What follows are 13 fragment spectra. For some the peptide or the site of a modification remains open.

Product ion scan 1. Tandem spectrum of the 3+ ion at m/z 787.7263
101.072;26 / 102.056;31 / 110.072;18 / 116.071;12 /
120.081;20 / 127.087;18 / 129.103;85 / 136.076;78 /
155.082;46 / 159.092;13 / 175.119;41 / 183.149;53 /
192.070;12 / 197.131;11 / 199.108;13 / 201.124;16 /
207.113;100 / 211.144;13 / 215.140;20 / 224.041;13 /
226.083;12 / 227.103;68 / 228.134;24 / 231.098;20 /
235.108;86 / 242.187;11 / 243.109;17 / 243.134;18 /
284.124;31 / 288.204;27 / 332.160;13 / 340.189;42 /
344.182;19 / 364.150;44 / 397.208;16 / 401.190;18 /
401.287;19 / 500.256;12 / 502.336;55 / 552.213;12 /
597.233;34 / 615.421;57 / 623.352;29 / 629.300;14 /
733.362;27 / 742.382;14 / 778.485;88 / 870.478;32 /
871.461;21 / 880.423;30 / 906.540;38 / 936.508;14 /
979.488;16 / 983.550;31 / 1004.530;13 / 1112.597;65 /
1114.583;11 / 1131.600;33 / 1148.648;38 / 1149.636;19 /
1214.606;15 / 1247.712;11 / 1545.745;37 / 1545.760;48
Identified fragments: none made
Putative IDs: unknown

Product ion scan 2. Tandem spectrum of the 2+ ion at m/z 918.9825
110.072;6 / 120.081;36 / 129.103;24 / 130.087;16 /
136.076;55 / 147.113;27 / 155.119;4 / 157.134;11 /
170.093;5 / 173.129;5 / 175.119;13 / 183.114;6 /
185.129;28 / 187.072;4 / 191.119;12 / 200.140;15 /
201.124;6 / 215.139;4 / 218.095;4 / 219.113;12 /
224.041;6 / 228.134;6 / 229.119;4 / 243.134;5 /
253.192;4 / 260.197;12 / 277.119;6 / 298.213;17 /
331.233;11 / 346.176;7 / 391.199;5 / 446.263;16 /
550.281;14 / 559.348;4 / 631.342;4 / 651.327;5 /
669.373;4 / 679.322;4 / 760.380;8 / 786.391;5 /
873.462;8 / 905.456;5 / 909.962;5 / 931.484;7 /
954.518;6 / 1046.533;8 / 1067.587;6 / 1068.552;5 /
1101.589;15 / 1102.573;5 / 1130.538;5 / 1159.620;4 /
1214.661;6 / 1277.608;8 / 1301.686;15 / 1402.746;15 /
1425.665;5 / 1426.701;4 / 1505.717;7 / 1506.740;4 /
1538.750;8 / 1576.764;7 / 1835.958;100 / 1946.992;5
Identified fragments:
- 175.119: y1
- 631.342: y5
- 760.380: y6
- 873.462: y7
- 1101.589: y9
- 1214.661: y10
- 1301.686: y11
- 1402.746: y12
- 201.124: b2
- 183.114: b2-H2O
- 346.176: b3-H2O
- 173.129: a2
- 909.962: precursor-H2O++
- 136.076: imm Y
Putative IDs: {"LSYATSLDLLEE(me)AIER": "tentative, 45%", "LSYATSLDLLEEAIE(me)R": "tentative, 45%"}
The fragments leave the site open.

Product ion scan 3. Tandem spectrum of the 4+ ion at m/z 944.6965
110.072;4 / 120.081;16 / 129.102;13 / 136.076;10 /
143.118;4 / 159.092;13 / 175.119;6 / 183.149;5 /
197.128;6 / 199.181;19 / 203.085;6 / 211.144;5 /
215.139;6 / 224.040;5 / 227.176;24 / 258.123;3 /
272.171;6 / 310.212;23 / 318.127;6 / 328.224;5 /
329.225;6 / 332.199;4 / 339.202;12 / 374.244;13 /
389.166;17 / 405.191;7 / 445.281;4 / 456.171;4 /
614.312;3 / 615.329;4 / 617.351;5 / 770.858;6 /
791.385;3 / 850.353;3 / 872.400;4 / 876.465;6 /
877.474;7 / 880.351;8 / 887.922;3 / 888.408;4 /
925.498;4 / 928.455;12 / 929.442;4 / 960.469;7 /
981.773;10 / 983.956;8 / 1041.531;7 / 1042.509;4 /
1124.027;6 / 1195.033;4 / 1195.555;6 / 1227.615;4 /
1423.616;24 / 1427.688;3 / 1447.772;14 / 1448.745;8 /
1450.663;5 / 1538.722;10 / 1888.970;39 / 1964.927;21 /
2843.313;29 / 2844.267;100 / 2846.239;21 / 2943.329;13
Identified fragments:
- 175.119: y1
- 272.171: y2
- 617.351: y5
- 791.385: y6
- 928.455: y7
- 1041.531: y8
- 1227.615: y9
- 614.312: y9++
- 1538.722: y11
- 1964.927: y15
- 2844.267: y23
- 2943.329: y24
- 981.773: y24+++
- 227.176: b2
- 374.244: b3
- 445.281: b4
- 199.181: a2
- 183.149: int LP-CO
- 197.128: int VP
- 203.085: int MA
- 211.144: int LP
- 215.139: int TI
- 258.123: int AW
- 318.127: int WM
- 332.199: int LFA
- 389.166: int AWM
- 405.191: int FAW
- 456.171: int PDQD
- 110.072: imm H
- 120.081: imm F
- 159.092: imm W
Putative IDs: {"ILFAWMAVPDQDE[+14.0157]GSHPTIDC[+71.0371]HWIHC[+71.0371]MTLPR": "doubtful, 20%", "ILFAWMAVPDQD[+14.0157]EGSHPTIDC[+71.0371]HWIHC[+71.0371]MTLPR": "doubtful, 10%", "ILFAWMAVPD[+14.0157]QDEGSHPTIDC[+71.0371]HWIHC[+71.0371]MTLPR": "doubtful, 10%"}
The fragments leave the site open.

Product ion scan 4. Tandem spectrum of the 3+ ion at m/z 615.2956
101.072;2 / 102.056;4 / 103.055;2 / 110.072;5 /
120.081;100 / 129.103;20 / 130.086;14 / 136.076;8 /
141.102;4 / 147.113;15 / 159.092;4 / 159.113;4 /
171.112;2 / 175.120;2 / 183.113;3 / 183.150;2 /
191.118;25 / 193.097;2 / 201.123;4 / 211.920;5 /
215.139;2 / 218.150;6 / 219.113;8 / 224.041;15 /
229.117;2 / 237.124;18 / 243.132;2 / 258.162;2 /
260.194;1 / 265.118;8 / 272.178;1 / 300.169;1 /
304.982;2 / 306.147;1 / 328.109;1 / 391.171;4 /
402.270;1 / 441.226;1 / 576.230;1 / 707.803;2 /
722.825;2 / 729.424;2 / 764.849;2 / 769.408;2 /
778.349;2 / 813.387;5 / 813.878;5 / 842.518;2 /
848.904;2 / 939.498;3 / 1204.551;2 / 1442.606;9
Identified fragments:
- 147.113: y1
- 218.150: y2
- 402.270: y4
- 813.387: y14++
- 848.904: y15++
- 219.113: b2
- 306.147: b3
- 1442.606: b12
- 129.103: y1-H2O
- 130.086: y1-NH3
- 201.123: y2-NH3
- 191.118: a2
- 120.081: imm F
- 159.092: imm W
Putative IDs: {"FASVC(pam)VNPTWVELAAK, carrying a calcium ion in place of two protons (+37.947 Da) at an undetermined site": "tentative, 40%"}

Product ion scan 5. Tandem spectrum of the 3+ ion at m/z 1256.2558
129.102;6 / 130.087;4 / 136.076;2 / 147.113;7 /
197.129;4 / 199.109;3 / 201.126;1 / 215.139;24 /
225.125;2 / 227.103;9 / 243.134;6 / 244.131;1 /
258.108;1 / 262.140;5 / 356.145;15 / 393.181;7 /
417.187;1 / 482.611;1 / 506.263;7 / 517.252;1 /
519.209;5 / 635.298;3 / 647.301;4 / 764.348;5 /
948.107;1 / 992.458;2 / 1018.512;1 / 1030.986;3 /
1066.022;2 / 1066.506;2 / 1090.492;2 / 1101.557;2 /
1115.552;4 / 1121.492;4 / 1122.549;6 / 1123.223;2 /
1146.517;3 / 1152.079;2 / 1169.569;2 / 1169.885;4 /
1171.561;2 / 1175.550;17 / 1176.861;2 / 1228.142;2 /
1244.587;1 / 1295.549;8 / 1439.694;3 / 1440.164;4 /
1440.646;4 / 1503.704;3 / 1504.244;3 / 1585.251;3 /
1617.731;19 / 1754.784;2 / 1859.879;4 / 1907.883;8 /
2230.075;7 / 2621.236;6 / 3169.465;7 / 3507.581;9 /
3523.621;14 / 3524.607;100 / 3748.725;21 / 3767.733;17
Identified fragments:
- 147.113: y1
- 262.140: y2
- 393.181: y3
- 506.263: y4
- 635.298: y5
- 764.348: y6
- 992.458: y8
- 1121.492: y9
- 1295.549: y10
- 1907.883: y16
- 2621.236: y22
- 1439.694: y24++
- 1503.704: y25++
- 3169.465: y26
- 1585.251: y26++
- 3524.607: y29
- 1175.550: y29+++
- 243.134: b2
- 1146.517: b9
- 1859.879: b15
- 129.102: y1-H2O
- 130.087: y1-NH3
- 244.131: y2-H2O
- 3507.581: y29-NH3
- 225.125: b2-H2O
- 215.139: a2
- 199.109: int PE-CO
- 227.103: int PE
- 258.108: int EQ
- 356.145: int PEE
- 519.209: int PEEY
- 647.301: int PEEYK
- 136.076: imm Y
Putative IDs: {"EIPEEYKEQAEELRN[+0.9840]SLIEAVC[+71.0371]ELDEELMDK": "leaning, 80%", "EIPEEYKEQAEELR[+0.9840]NSLIEAVC[+71.0371]ELDEELMDK": "doubtful, 5%"}
The fragments leave the site open.

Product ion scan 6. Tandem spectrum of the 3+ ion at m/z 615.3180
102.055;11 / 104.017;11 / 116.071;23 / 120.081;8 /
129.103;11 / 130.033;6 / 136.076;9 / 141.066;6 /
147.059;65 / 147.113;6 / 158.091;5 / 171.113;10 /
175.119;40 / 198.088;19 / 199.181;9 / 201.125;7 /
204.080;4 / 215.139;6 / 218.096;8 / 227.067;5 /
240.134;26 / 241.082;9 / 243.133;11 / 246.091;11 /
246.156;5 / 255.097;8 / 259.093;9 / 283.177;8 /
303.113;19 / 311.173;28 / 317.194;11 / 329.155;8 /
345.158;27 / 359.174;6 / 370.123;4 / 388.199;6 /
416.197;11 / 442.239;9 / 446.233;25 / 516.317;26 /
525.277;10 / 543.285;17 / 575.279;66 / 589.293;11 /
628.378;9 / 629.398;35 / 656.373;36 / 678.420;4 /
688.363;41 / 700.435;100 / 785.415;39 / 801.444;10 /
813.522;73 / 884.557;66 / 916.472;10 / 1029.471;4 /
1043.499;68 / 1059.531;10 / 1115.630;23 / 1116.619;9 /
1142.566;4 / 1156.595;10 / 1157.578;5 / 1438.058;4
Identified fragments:
- 175.119: y1
- 246.156: y2
- 317.194: y3
- 446.233: y4
- 575.279: y5
- 688.363: y6
- 801.444: y7
- 916.472: y8
- 1059.531: y9
- 329.155: b3
- 442.239: b4
- 543.285: b5
- 656.373: b6
- 785.415: b7
- 1043.499: b9
- 1156.595: b10
- 158.091: y1-NH3
- 525.277: b5-H2O
- 628.378: a6
- 102.055: imm E
Putative IDs: {"RGDITIEE(me)DLIEEAAR": "fairly confident, 85%"}
Theoretical neutral mass: 1842.9323 Da
Order not shown by the fragments: R1-D3

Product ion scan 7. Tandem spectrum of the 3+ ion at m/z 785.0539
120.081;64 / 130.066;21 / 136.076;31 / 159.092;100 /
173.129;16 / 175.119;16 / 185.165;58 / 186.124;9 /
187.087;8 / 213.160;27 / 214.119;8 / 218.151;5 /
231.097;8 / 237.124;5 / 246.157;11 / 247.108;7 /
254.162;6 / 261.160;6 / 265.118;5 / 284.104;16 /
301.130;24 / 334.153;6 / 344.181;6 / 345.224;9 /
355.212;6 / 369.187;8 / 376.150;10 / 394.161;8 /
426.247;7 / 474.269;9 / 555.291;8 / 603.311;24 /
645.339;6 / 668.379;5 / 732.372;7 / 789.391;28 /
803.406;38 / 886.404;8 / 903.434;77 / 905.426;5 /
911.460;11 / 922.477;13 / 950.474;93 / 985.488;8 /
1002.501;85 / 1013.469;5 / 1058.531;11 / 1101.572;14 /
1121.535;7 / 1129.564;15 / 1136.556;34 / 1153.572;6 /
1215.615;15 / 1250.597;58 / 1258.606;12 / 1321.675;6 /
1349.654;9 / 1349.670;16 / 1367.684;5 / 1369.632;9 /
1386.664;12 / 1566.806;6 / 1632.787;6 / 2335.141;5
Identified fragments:
- 175.119: y1
- 246.157: y2
- 345.224: y3
- 474.269: y4
- 905.426: y7
- 911.460: y15++
- 254.162: b2
- 369.187: b3
- 645.339: b5
- 732.372: b6
- 803.406: b7
- 950.474: b8
- 1136.556: b9
- 1250.597: b10
- 1349.670: b11
- 1386.664: y11-NH3
- 922.477: a8
- 1321.675: a11
- 186.124: int NV-CO
- 214.119: int NV
- 301.130: int WN
- 334.153: int FW
- 376.150: int PDY
- 120.081: imm F
- 136.076: imm Y
- 159.092: imm W
Putative IDs: {"RPDYISAFWNVVNW(ox)DEVAR": "tentative, 40%"}

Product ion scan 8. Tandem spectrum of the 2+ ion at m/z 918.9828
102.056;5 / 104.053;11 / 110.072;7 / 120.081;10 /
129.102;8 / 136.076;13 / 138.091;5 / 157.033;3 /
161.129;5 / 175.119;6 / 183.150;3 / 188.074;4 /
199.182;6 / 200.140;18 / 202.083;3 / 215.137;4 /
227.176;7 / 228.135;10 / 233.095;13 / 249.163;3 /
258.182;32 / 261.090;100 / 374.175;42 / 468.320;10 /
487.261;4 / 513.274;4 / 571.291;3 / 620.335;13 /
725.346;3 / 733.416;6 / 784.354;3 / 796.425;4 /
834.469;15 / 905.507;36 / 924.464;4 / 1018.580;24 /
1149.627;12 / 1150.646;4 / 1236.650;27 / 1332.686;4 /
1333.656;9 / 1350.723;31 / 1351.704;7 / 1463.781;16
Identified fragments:
- 620.335: y5
- 733.416: y6
- 834.469: y7
- 905.507: y8
- 1018.580: y9
- 1149.627: y10
- 1236.650: y11
- 1350.723: y12
- 1463.781: y13
- 261.090: b2
- 374.175: b3
- 487.261: b4
- 129.102: y1-H2O
- 1332.686: y12-H2O
- 1333.656: y12-NH3
- 233.095: a2
- 199.182: int IL-CO
- 200.140: int LN-CO
- 202.083: int NS
- 215.137: int TL
- 227.176: int IL
- 228.135: int LN
- 102.056: imm E
- 104.053: imm M
Putative IDs: {"MEILNSMLATLSE(me)SRK": "tentative, 55%", "MEILNSMLATLSESR(me)K": "doubtful, 30%"}
The fragments leave the site open.

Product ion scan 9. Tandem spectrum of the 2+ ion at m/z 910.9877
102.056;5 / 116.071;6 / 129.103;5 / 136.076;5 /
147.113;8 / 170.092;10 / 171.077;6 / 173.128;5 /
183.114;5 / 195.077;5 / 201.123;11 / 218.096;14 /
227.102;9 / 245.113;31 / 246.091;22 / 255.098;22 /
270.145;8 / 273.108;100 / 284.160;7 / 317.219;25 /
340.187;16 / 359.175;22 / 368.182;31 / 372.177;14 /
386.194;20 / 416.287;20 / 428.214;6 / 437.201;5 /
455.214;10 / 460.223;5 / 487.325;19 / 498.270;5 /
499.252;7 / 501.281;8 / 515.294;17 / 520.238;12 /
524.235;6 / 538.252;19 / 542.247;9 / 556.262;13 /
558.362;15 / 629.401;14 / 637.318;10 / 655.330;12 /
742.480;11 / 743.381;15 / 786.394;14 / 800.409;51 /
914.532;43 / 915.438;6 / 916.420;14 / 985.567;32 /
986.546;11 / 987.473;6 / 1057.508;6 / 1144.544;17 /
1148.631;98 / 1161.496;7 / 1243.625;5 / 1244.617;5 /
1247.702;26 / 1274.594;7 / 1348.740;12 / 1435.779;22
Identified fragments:
- 147.113: y1
- 317.219: y3
- 416.287: y4
- 487.325: y5
- 558.362: y6
- 629.401: y7
- 742.480: y8
- 914.532: y10
- 985.567: y11
- 1148.631: y12
- 1247.702: y13
- 1348.740: y14
- 1435.779: y15
- 273.108: b2
- 386.194: b3
- 129.103: y1-H2O
- 255.098: b2-H2O
- 368.182: b3-H2O
- 455.214: b4-H2O
- 556.262: b5-H2O
- 655.330: b6-H2O
- 116.071: a1
- 245.113: a2
- 173.128: int IS-CO
- 183.114: int IS-H2O
- 201.123: int IS
- 102.056: imm E
- 136.076: imm Y
Putative IDs: {"E(me)EISTVYAGDIAAAVGLK": "tentative, 45%", "EE(me)ISTVYAGDIAAAVGLK": "tentative, 45%"}
The fragments leave the site open.

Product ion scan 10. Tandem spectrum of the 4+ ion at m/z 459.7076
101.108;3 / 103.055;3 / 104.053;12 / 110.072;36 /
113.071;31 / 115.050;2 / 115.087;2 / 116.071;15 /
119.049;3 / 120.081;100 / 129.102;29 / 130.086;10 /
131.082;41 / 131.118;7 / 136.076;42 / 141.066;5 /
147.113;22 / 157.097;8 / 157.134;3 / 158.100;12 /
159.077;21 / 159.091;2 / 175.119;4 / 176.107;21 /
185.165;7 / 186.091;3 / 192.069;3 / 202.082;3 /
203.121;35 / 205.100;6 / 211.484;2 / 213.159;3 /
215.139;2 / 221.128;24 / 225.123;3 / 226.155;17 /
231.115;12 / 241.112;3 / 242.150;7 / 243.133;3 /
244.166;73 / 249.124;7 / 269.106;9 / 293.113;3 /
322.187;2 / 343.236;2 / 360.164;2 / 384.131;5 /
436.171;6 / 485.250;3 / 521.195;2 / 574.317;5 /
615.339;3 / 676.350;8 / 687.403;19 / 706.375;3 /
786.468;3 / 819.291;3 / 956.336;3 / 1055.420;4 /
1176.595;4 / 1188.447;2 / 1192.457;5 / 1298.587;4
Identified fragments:
- 147.113: y1
- 244.166: y2
- 343.236: y3
- 615.339: y5
- 1298.587: y10
- 159.077: b2
- 129.102: y1-H2O
- 130.086: y1-NH3
- 226.155: y2-H2O
- 141.066: b2-H2O
- 131.082: a2
- 221.128: int TF-CO
- 231.115: int TF-H2O
- 241.112: int MH-CO
- 249.124: int TF
- 269.106: int MH
- 384.131: int HMD
- 436.171: int YE(me)E
- 521.195: int HMDH
- 101.108: imm K
- 104.053: imm M
- 110.072: imm H
- 120.081: imm F
- 136.076: imm Y
Putative IDs: {"GTFTMHMDHYE(me)EVPK": "doubtful, 20%", "GTFTMHMDHYEE(me)VPK": "doubtful, 20%"}
The fragments leave the site open.

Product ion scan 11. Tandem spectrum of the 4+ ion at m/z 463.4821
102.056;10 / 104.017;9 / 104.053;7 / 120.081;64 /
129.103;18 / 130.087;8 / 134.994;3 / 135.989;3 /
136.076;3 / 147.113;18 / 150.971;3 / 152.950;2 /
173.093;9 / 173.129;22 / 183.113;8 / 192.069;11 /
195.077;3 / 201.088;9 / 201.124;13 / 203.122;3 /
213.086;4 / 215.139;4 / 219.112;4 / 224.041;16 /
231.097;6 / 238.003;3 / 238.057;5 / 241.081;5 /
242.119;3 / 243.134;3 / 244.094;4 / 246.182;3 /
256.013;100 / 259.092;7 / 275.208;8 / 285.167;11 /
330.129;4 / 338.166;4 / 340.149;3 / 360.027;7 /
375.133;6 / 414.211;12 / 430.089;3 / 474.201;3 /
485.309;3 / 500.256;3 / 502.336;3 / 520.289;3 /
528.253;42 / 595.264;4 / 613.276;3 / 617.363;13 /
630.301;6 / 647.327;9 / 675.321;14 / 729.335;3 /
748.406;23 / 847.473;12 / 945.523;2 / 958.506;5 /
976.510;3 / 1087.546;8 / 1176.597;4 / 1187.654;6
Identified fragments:
- 147.113: y1
- 275.208: y2
- 502.336: y4
- 617.363: y5
- 748.406: y6
- 847.473: y7
- 976.510: y8
- 1176.597: y10
- 285.167: b2
- 414.211: b3
- 528.253: b4
- 675.321: b5
- 338.166: b5++
- 129.103: y1-H2O
- 130.087: y1-NH3
- 485.309: y4-NH3
- 958.506: y8-H2O
- 1087.546: y9-H2O
- 729.335: b6-NH3
- 500.256: a4
- 647.327: a5
- 173.093: int AE-CO
- 201.088: int AE
- 219.112: int FA
- 231.097: int EE-CO
- 241.081: int EE-H2O
- 244.094: int EN
- 259.092: int EE
- 330.129: int AEE
- 375.133: int MN(deam)Q
- 474.201: int VMN(deam)Q
- 102.056: imm E
- 104.053: imm M
- 120.081: imm F
Putative IDs: {"RQENFAEEVMN(deam)QVKK": "fairly confident, 95%"}
Theoretical neutral mass: 1849.8992 Da
Order not shown by the fragments: R1-Q2, A6-E7, Q12-V13

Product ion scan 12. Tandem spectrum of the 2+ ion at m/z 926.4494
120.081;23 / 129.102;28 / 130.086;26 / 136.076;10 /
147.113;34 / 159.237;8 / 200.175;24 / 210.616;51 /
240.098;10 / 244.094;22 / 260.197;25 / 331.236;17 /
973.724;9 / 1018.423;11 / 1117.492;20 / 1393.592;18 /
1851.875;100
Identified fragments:
- 147.113: y1
- 260.197: y2
- 331.236: y3
- 1018.423: b9
- 1117.492: b10
- 1393.592: b12
- 129.102: y1-H2O
- 130.086: y1-NH3
- 120.081: imm F
Putative IDs: {"E(me)RTGNDAMEVFEQALK": "doubtful, 10%", "ERTGNDAME(me)VFEQALK": "doubtful, 10%", "ER(me)TGNDAMEVFEQALK": "doubtful, 5%", "ERTGND(me)AMEVFEQALK": "doubtful, 5%"}
The fragments leave the site open.

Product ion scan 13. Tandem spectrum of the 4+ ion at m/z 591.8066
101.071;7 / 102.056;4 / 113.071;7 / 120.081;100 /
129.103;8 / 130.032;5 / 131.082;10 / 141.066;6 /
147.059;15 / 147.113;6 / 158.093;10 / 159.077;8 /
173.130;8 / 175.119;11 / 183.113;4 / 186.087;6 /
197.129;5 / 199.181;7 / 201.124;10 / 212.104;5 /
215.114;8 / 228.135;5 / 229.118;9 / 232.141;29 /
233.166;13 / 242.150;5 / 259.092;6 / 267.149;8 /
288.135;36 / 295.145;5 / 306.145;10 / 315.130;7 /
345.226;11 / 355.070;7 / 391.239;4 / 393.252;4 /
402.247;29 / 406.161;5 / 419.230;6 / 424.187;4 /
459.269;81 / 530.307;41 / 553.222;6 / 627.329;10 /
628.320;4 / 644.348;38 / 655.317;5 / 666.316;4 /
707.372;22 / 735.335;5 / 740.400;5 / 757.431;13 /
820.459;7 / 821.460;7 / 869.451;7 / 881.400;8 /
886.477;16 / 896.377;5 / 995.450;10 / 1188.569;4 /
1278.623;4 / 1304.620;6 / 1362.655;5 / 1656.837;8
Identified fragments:
- 175.119: y1
- 232.141: y2
- 345.226: y3
- 402.247: y4
- 459.269: y5
- 530.307: y6
- 644.348: y7
- 757.431: y8
- 886.477: y9
- 159.077: b2
- 306.145: b3
- 419.230: b4
- 881.400: b8
- 158.093: y1-NH3
- 215.114: y2-NH3
- 627.329: y7-NH3
- 740.400: y8-NH3
- 869.451: y9-NH3
- 141.066: b2-H2O
- 288.135: b3-H2O
- 1362.655: b13-NH3
- 131.082: a2
- 173.130: int TV-CO
- 183.113: int TV-H2O
- 186.087: int NA
- 201.124: int TV
- 228.135: int IN
- 229.118: int VE
- 242.150: int IQ
- 101.071: imm Q
- 102.056: imm E
- 120.081: imm F
Putative IDs: {"GTFIIDPDGVIQTVEINAGGIGR with a sodium ion in place of a proton (+21.982 Da) (unlocalised)": "fairly confident, 90%"}

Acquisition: Biological source: Bacillus subtilis subsp. subtilis str. 168. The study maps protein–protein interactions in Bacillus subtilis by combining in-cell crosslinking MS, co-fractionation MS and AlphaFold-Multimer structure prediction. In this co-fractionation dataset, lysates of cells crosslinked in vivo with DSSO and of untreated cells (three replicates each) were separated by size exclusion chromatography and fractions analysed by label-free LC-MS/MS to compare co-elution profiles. The enzyme used for digestion was trypsin. The peptides were measured on Q Exactive.